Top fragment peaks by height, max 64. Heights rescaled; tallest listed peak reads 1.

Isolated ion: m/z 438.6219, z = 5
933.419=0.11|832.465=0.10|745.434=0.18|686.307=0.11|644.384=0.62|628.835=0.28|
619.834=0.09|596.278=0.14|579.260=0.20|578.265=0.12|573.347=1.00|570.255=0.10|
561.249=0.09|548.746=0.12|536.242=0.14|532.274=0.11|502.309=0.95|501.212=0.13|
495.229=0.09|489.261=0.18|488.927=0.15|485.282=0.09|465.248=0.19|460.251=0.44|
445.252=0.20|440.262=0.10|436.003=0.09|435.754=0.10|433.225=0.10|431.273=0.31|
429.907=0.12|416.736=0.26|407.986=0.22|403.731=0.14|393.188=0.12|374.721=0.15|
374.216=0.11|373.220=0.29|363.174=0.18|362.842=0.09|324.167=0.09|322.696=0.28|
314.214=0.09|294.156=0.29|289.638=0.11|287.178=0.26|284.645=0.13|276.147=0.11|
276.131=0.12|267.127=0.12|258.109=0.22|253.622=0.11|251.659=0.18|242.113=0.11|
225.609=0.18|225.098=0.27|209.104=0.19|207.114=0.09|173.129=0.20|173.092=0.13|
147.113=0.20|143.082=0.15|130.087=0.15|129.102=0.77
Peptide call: GVHSNTEAHHSISSTAAAQRK
ID confidence: 0.99
Elemental formula: C89H145N33O32
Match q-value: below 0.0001
Protein match: Titin isoform X1 (LOC113495447, A0A7E5VNR1)
Protein positions: 4221-4241
Protein's organism: Trichoplusia ni
Neutral mass: 2188.073 Da
Peaks accounted for: 147.113 y1 +K; 431.273 y3 +QR; 502.309 y4 +A; 251.659 y4++; 573.347 y5 +A; 287.178 y5++; 644.384 y6 +A; 322.696 y6++; 745.434 y7 +T; 373.220 y7++; 832.465 y8 +S; 416.736 y8++; 460.251 y9++ +S; 628.835 y12++ +HSI; 465.248 y13+++ +H; 488.927 y14+++ +A; 294.156 b3 +GVH; 495.229 b5 +SN; 596.278 b6 +T; 933.419 b9 +EAH; 579.260 b11++ +HS; 130.087 y1-NH3; 485.282 y4-NH3; 619.834 y12-H2O++; 276.147 b3-H2O; 363.174 b4-H2O; 578.265 b6-H2O; 289.638 b6-H2O++; 570.255 b11-H2O++; 129.102 a2; 143.082 internal-AA; 173.092 internal-TA; 209.104 internal-AH; 225.098 internal-HS; 324.167 internal-VHS; 489.261 y14+++ 13C

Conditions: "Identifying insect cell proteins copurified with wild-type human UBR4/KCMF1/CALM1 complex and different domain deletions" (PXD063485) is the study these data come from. Material from Trichoplusia ni was analysed. Sample conditions: strain: High Five cells; material: purified recombinant human UBR4/KCMF1/CALM1 complex with copurified insect proteins; extract: HisTrap affinity and size-exclusion purification. Digestion protease: trypsin. Which instrument and fragmentation? Orbitrap Exploris 480 and HCD.